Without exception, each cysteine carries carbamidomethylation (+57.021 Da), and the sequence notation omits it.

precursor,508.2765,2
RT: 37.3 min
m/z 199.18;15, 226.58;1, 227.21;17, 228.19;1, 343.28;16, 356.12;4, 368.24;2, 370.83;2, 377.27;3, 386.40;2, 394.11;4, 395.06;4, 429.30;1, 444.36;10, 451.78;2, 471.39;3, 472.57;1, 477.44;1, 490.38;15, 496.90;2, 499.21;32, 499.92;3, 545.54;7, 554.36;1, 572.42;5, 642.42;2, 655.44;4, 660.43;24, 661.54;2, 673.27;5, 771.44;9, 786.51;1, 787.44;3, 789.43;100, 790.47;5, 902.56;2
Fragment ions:
- 343.28: y3 +PAR
- 444.36: y4 +T
- 660.43: y6 +DT
- 789.43: y7 +E
- 227.21: b2 +LI
- 471.39: b4 +ED
- 572.42: b5 +T
- 673.27: b6 +T
- 642.42: y6-18
- 771.44: y7-18
- 386.40: y7-18^2+
- 554.36: b5-18
- 655.44: b6-18
- 199.18: a2
- 499.21: precursor-18^2+
- 661.54: y6 isotope
- 790.47: y7 isotope
Proposed peptide: LIEDTTPAR - 0.99
PTMs: none | Elemental formula: C43H74N12O16 | Error: +3.8 ppm | Explained intensity: 81% | Bond coverage: 5 of 8 | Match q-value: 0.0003 | Protein: MBL fold metallo-hydrolase (HB770_26175, A0A2L1CSB7) | Species: Rhizobium leguminosarum | Stretches of unproven order: P7-R9

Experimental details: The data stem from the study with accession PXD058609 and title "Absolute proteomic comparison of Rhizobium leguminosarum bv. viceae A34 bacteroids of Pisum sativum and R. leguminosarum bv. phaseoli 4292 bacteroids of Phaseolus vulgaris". Sample details: material: root nodule bacteroids. Enzyme: trypsin. Acquired on LTQ Orbitrap with CID. Fragments were measured at unit resolution, so match them within 0.5 m/z.